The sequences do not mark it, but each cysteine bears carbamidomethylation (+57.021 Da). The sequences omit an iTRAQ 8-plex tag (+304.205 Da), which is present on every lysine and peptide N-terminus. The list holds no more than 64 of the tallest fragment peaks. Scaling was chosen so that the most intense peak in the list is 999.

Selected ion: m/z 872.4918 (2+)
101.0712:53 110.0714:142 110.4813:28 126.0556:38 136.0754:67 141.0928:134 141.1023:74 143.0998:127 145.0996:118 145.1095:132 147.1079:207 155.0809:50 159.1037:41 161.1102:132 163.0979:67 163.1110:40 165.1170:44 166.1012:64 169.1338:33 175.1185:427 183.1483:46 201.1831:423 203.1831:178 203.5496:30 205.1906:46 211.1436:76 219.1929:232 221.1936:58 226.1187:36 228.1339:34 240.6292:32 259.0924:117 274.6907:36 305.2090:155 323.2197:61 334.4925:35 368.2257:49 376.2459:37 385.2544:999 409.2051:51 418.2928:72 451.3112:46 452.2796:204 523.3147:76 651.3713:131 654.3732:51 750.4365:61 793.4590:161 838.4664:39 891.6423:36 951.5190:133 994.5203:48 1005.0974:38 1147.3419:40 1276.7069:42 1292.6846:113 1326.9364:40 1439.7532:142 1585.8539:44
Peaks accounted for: 385.2544 [y3], 175.1185 [y1], 452.2796 [b1], 793.4590 [y7], 305.2090 [cleaved tag], 1439.7532 [b11-NH3], 951.5190 [b6], 651.3713 [b3], 1292.6846 [y12], 211.1436 [PI internal], 523.3147 [b2], 750.4365 [b4], 101.0712 [Imm-Q], 409.2051 [PPVD internal], 368.2257 [y3-NH3], 994.5203 [y9], 183.1483 [PI-CO internal], 228.1339 [QV internal]
Top hit: FAQVSNPPVDPIR - 90%
Modifications: only the fixed ones | Theoretical neutral mass: 1742.9622 Da | Explained intensity: 47% | Bond coverage: 7 of 12 | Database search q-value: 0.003 | Precursor neutral mass: 1742.969 Da | Residues the ladder does not order: S5-N6, P7-D10, P11-I12

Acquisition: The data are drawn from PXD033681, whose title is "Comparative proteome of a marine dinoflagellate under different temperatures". The sample comes from Prorocentrum donghaiense. Sample details: material: cells; medium: K medium in filtered seawater (30 psu); itraq mix: 19, 22, 25 and 28 °C, two biological replicates each. Protein cleavage by trypsin. The peptide ions were fragmented by HCD; the mass spectrometer was Q Exactive.